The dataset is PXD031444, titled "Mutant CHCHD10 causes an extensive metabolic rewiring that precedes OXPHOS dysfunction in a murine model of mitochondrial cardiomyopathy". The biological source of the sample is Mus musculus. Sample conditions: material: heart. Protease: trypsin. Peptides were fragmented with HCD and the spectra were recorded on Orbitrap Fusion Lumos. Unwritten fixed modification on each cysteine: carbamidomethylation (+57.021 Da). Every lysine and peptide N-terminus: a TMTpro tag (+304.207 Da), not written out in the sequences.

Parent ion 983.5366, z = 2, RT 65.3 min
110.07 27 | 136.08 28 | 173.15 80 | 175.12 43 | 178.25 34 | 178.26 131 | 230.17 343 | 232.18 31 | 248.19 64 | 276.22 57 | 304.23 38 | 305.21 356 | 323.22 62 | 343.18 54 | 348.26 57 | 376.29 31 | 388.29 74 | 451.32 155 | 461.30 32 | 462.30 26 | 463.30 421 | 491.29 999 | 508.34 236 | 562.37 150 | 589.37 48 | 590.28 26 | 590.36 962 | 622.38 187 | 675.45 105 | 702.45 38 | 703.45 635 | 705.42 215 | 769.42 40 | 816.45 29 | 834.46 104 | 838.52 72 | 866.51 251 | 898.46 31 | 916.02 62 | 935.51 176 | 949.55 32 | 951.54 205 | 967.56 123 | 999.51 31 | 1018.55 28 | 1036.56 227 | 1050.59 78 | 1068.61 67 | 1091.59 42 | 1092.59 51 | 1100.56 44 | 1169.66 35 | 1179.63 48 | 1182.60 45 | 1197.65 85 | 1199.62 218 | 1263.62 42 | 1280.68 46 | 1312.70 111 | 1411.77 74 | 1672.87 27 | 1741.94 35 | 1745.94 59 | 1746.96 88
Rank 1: WVIYTTEM(ox)NGK (0.99)
Modified residues: oxidation on M8
Mass error: +3.0 ppm
Matched intensity: 79%
Cleavages seen: 10 of 10
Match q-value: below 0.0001
Species: Mus musculus
Neutral mass: 1965.059 Da
Stretches of unproven order: none
Labelled peaks: 491.29 b1, 590.36 b2, 703.45 b3, 463.30 a1, 305.21 tag ion, 866.51 b4, 508.34 y2, 1036.56 y7-CH4SO, 1199.62 y8-CH4SO, 705.42 y4-CH4SO, 951.54 precursor-CH4SO²⁺, 622.38 y3, 935.51 y6-CH4SO, 451.32 y1, 562.37 a2, 967.56 b5, 1312.70 y9-CH4SO, 675.45 a3, 834.46 y5-CH4SO, 1197.65 b7, 1050.59 b6-H2O, 1411.77 y10-CH4SO, 838.52 a4, 1068.61 b6, 1179.63 b7-H2O, 1280.68 b8-CH4SO, 1100.56 y7, 1263.62 y8, 769.42 y4, 1169.66 a7, 949.55 b5-H2O, 898.46 y5, 999.51 y6, 136.08 imm(Y)